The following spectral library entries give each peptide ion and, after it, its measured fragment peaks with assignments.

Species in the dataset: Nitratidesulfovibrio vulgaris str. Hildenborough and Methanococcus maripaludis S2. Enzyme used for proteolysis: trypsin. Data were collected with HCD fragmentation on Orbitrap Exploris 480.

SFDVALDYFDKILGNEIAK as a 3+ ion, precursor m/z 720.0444
<pre>
1. 102.056 [2%] <Imm-E>
2. 106.948 [2%]
3. 107.004 [1%]
4. 110.072 [1%]
5. 115.087 [2%]
6. 120.081 [17%] <Imm-F>
7. 129.103 [15%] <y(1)-18>
8. 130.087 [3%] <y(1)-17>
9. 136.076 [9%] <Imm-Y>
10. 143.082 [4%]
11. 143.119 [2%] <internal VA-28>
12. 147.113 [7%] <y(1)>
13. 157.134 [4%] <internal AL-28>
14. 162.092 [3%]
15. 171.114 [3%] <internal VA>
16. 173.129 [2%]
17. 175.120 [2%]
18. 185.129 [3%] <internal AL>
19. 185.166 [2%]
20. 187.108 [10%] <internal DV-28>
21. 191.086 [2%]
22. 200.140 [3%] <y(2)-18>
23. 201.125 [2%] <y(2)-17>
24. 207.114 [100%] <a(2)>
25. 214.119 [2%]
26. 215.104 [9%] <internal DV>
27. 218.151 [13%] <y(2)>
28. 219.080 [2%]
29. 229.121 [2%] <internal LD>
30. 235.109 [26%] <b(2)>
31. 240.136 [2%]
32. 244.130 [2%] <internal DK>
33. 251.103 [2%] <internal DY-28>
34. 263.104 [7%] <internal FD>
35. 278.151 [2%]
36. 279.099 [2%] <internal DY>
37. 286.141 [12%] <internal DVA>
38. 300.157 [8%] <internal ALD>
39. 301.115 [2%] <internal GNE>
40. 331.236 [5%] <y(3)>
41. 332.125 [2%] <b(3)-18>
42. 350.136 [51%] <b(3)>
43. 392.183 [2%] <internal LDY>
44. 399.225 [3%] <internal DVAL>
45. 414.201 [3%] <internal LGNE>
46. 421.215 [6%]
47. 426.168 [2%] <internal DYF>
48. 435.223 [2%]
49. 449.203 [5%] <b(4)>
50. 460.280 [2%] <y(4)>
51. 463.218 [3%] <internal ALDY>
52. 514.255 [2%]
53. 520.240 [3%] <b(5)>
54. 554.263 [1%] <internal YFDK>
55. 574.321 [3%] <y(5)>
56. 610.292 [1%]
57. 624.352 [2%] <y(11)^2>
58. 631.343 [22%] <y(6)>
59. 667.339 [2%]
60. 677.317 [2%]
61. 690.346 [2%]
62. 705.887 [12%] <y(12)^2>
63. 725.312 [2%]
64. 744.429 [22%] <y(7)>
65. 754.367 [2%]
66. 761.376 [2%]
67. 763.404 [15%] <y(13)^2>
68. 771.402 [2%]
69. 782.378 [3%]
70. 790.907 [2%]
71. 797.409 [2%]
72. 798.921 [1%]
73. 806.395 [2%]
74. 819.945 [19%] <y(14)^2>
75. 824.396 [2%]
76. 840.477 [1%]
77. 847.468 [3%]
78. 853.409 [1%]
79. 855.463 [43%] <y(15)^2>
80. 857.514 [13%] <y(8)>
81. 866.458 [2%]
82. 891.454 [2%]
83. 895.462 [3%]
84. 904.997 [14%] <y(16)^2>
85. 913.472 [2%]
86. 953.507 [3%] <y(17)-18^2>
87. 962.511 [41%] <y(17)^2>
88. 966.497 [4%]
89. 985.602 [8%] <y(9)>
90. 1079.588 [4%]
91. 1080.564 [2%]
92. 1100.637 [10%] <y(10)>
93. 1180.595 [3%]
94. 1247.707 [9%] <y(11)>
95. 1293.683 [2%]
96. 1308.663 [2%]
97. 1379.688 [2%]
98. 1410.784 [5%]
99. 1492.775 [1%]
100. 1525.795 [7%] <y(13)>
</pre>
How sure: 0.99

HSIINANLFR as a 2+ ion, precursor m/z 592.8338
<pre>
1. 102.055 [1%]
2. 104.053 [1%]
3. 106.733 [2%]
4. 110.072 [100%] <Imm-H>
5. 116.404 [2%]
6. 116.515 [1%]
7. 120.081 [5%] <Imm-F>
8. 129.103 [9%]
9. 136.076 [4%]
10. 138.066 [3%]
11. 143.118 [2%]
12. 147.113 [2%]
13. 152.082 [2%]
14. 156.078 [3%]
15. 157.134 [2%]
16. 158.093 [2%] <y(1)-17>
17. 169.098 [1%]
18. 171.114 [1%]
19. 171.150 [3%]
20. 173.129 [3%] <internal SI-28>
21. 175.120 [11%] <y(1)>
22. 179.093 [3%]
23. 180.078 [3%]
24. 186.124 [2%]
25. 195.090 [2%]
26. 197.104 [8%] <a(2)>
27. 199.145 [1%]
28. 199.181 [4%] <internal II-28>
29. 201.123 [2%] <internal SI>
30. 207.088 [5%] <b(2)-18>
31. 225.099 [43%] <b(2)>
32. 227.176 [2%] <internal II>
33. 228.136 [1%] <internal IN>
34. 256.167 [2%]
35. 285.157 [2%]
36. 290.162 [9%]
37. 292.178 [3%]
38. 302.162 [5%]
39. 305.162 [1%] <y(2)-17>
40. 308.172 [2%]
41. 320.172 [4%] <b(3)-18>
42. 322.190 [2%] <y(2)>
43. 338.184 [11%] <b(3)>
44. 351.688 [1%]
45. 384.225 [1%]
46. 402.249 [3%]
47. 423.276 [2%] <a(4)>
48. 433.257 [1%] <b(4)-18>
49. 435.273 [1%] <y(3)>
50. 451.273 [4%] <b(4)>
51. 472.896 [1%]
52. 478.900 [5%]
53. 479.232 [3%]
54. 479.569 [1%]
55. 494.256 [4%]
56. 532.291 [1%] <y(4)-17>
57. 537.766 [1%]
58. 543.790 [3%]
59. 549.319 [3%] <y(4)>
60. 565.313 [6%] <b(5)>
61. 568.823 [3%]
62. 575.316 [3%]
63. 583.828 [43%] <precursor-18^2>
64. 584.819 [1%]
65. 590.292 [2%]
66. 620.355 [8%] <y(5)>
67. 621.348 [2%]
68. 636.347 [2%] <b(6)>
69. 660.807 [1%]
70. 687.838 [2%]
71. 697.364 [1%]
72. 700.344 [1%]
73. 702.373 [4%]
74. 703.378 [4%]
75. 708.847 [2%]
76. 709.336 [2%]
77. 717.381 [2%]
78. 717.845 [11%]
79. 732.385 [1%] <b(7)-18>
80. 734.399 [26%] <y(6)>
81. 745.362 [1%]
82. 750.405 [3%]
83. 766.378 [1%]
84. 775.361 [3%]
85. 802.446 [4%]
86. 830.446 [1%]
87. 831.416 [5%]
88. 831.902 [2%]
89. 845.461 [1%] <b(8)-18>
90. 847.482 [39%] <y(7)>
91. 858.449 [3%]
92. 863.473 [2%] <b(8)>
93. 900.430 [1%]
94. 943.539 [2%] <y(8)-17>
95. 957.430 [1%]
96. 960.567 [52%] <y(8)>
97. 987.504 [7%]
98. 1029.588 [4%] <y(9)-18>
99. 1047.599 [74%] <y(9)>
100. 1057.585 [18%]
</pre>
How sure: 0.99